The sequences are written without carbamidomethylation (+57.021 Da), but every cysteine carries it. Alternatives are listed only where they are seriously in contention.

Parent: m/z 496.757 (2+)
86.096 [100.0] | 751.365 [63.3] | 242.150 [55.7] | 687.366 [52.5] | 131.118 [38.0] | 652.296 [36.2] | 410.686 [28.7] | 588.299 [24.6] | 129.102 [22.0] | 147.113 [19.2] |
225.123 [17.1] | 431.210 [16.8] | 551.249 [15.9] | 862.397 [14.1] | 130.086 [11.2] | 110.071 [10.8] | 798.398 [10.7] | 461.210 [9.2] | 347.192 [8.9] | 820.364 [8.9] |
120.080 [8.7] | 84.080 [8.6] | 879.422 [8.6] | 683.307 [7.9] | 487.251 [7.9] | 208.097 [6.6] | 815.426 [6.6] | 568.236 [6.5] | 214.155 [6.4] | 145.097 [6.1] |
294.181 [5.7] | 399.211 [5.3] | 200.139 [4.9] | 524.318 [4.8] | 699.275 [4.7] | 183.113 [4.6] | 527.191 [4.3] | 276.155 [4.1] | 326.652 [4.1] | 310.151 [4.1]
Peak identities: y1 +K 147.113; y2 +E 276.155; y3 +A 347.192; y5 +GM[+15.9949] 551.249; y6 +T 652.296; y6^2 326.652; y7 +V 751.365; y8 +Q 879.422; b2 +IQ 242.150; y1-18 129.102; y1-17 130.086; y5-64 487.251; y6-64 588.299; y7-64 687.366; y8-64 815.426; y8-17 862.397; y8-18^2 431.210; b2-17 225.123; a2 214.155; immonium K-17 84.080; immonium L/I 86.096
Call: IQVTGM[+15.9949]AEK (very strong, 99%)
Modifications: oxidation on M6; Chemical formula: C41H73N11O15S; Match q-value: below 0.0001; Observed mass: 991.499 Da; Order taken from the database: G5-M6
Further peaks fit a co-eluting peptide: ATHEEMFK/2 at m/z 496.73, with y2 294.181; b3 310.151; b5 568.236; y5 683.307; b6 699.275; y6 820.364

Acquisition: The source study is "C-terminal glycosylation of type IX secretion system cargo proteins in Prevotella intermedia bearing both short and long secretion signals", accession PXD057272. The specimen is from Prevotella intermedia ATCC 25611 = DSM 20706. Sample details: strain: ATCC 25611; medium: brain-heart infusion and tryptic soy broth with hemin, vitamin K and cysteine; time: 24 h growth. The protease used was trypsin. Note that the instrument was Orbitrap Fusion Lumos.